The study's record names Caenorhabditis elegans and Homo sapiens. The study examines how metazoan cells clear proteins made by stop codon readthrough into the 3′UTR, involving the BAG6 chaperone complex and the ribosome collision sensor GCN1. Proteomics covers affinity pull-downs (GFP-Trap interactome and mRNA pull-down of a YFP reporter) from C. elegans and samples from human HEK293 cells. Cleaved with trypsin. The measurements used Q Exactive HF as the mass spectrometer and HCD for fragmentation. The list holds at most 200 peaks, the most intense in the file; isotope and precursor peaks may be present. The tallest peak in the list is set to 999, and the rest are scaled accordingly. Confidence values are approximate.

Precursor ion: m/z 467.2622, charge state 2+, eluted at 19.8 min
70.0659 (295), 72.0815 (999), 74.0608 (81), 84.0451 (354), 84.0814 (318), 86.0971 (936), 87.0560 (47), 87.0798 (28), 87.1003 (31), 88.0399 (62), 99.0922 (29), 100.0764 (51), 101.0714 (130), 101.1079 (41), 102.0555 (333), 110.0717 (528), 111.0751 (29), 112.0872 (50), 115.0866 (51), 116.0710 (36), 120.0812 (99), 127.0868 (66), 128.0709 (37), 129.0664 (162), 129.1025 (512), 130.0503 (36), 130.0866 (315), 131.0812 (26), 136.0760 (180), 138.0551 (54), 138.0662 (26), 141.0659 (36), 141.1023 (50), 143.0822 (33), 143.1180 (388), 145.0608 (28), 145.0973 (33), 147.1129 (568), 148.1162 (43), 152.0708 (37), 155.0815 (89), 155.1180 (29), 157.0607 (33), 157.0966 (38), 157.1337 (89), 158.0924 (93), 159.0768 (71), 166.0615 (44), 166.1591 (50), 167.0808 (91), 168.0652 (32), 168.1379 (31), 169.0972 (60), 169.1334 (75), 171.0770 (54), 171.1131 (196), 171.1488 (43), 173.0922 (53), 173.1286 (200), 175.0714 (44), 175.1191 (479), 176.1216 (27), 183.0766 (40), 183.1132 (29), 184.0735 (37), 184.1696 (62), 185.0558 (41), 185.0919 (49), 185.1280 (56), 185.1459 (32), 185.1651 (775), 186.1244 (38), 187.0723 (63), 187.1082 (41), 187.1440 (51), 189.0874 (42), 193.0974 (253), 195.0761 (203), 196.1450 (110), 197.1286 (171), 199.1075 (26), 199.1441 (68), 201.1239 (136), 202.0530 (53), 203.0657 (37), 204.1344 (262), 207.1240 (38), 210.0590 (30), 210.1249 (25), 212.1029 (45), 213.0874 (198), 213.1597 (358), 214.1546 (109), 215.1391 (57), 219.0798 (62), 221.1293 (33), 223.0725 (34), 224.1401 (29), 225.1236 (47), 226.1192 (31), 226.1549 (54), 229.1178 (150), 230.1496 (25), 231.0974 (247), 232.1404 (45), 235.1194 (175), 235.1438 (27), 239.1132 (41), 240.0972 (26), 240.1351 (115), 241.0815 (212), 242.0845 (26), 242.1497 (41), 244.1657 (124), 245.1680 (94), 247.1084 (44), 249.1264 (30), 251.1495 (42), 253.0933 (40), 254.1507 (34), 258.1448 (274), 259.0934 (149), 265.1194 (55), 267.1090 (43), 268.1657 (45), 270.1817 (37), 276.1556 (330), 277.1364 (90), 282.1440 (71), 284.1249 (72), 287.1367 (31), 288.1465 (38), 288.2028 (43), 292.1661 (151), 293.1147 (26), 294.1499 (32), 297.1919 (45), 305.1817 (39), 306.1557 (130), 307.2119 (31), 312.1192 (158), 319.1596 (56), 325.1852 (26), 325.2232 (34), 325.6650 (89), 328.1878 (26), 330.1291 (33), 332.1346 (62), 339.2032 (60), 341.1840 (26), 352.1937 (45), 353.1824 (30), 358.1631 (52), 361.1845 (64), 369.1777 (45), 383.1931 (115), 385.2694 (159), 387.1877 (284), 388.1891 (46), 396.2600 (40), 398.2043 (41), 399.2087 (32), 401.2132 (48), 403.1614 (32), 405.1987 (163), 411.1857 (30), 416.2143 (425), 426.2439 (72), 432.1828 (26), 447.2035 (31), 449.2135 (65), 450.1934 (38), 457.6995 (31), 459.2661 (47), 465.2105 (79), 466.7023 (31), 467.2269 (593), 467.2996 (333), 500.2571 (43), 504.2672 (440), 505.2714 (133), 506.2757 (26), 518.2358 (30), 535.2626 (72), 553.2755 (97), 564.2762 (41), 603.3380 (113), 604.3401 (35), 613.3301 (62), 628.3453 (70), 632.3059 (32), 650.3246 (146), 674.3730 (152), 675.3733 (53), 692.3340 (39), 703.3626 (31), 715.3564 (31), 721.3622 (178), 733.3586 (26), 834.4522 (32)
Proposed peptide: VIAPHPDGK
How sure: very strong, 99%
Modifications: none | Formula: C42H68N12O12 | Matched intensity: 35% | Cleavages seen: 8 of 8 | Protein match: Tudor domain-containing protein (smr-1, Q95Y51) | Protein's organism: Caenorhabditis elegans
Assigned peaks: 72.0815 imm V, 86.0971 imm L/I, 185.1651 a2, 147.1129 y1, 110.0717 imm H, 129.1025 y1-H2O, 416.2143 y4, 213.1597 b2, 84.0814 imm K-NH3, 130.0866 y1-NH3, 70.0659 imm P, 204.1344 y2, 721.3622 y7, 650.3246 y6, 306.1557 internal-APH, 553.2755 y5, 277.1364 y5²⁺, 325.6650 y6²⁺, 535.2626 y5-H2O, 361.1845 y7²⁺, 88.0399 imm D, 319.1596 y3, 148.1162 y1 isotope, 187.1082 y2-NH3, 101.1079 imm K, 398.2043 y4-H2O, 186.1244 y2-H2O, 834.4522 y8, 87.1003 imm L/I isotope, 111.0751 imm H isotope
Likely interfering peptide: EEAVVEEK/2 at m/z 466.73, with 259.0934 b2, 276.1556 y2, 330.1291 b3, 405.1987 y3, 504.2672 y4, 603.3380 y5, 674.3730 y6